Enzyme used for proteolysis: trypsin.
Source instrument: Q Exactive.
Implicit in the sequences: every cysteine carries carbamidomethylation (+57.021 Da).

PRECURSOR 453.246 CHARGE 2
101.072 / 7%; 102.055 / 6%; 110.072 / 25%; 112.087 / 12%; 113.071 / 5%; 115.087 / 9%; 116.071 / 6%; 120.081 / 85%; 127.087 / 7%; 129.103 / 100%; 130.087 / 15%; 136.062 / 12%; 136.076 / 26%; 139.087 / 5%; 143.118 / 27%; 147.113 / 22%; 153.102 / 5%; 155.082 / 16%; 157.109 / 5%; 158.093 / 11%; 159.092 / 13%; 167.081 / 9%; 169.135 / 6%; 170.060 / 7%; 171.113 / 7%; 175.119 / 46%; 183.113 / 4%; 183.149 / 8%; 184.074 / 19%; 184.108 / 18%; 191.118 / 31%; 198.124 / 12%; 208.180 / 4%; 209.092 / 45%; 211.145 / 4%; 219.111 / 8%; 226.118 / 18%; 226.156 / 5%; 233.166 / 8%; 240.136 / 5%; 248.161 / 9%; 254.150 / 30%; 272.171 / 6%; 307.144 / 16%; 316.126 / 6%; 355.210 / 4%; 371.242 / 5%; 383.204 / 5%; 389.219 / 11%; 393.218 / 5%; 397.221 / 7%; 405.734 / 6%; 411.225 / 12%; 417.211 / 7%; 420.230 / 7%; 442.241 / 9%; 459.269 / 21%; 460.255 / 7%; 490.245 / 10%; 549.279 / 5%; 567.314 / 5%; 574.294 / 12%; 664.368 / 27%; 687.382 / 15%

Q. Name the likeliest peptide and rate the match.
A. AFLDNGIR - 0.98

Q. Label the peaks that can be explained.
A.
| m/z | ion |
|---|---|
| 112.087 | immonium R-17 |
| 120.081 | immonium F |
| 157.109 | y1-18 |
| 158.093 | y1-17 |
| 175.119 | y1 |
| 191.118 | a2 |
| 219.111 | b2 |
| 442.241 | y4-17 |
| 459.269 | y4 |
| 574.294 | y5 |
| 687.382 | y6 |

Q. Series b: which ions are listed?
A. b2.

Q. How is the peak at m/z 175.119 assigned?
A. The peak at m/z 175.119 is assigned to y1, which represents the last residue (R), charge 1+.

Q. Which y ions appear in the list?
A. y1, y4, y5 and y6.

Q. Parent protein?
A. Non-anchored cell wall protein 1 (ncw-1, Q1K5A2), residues 453 to 460.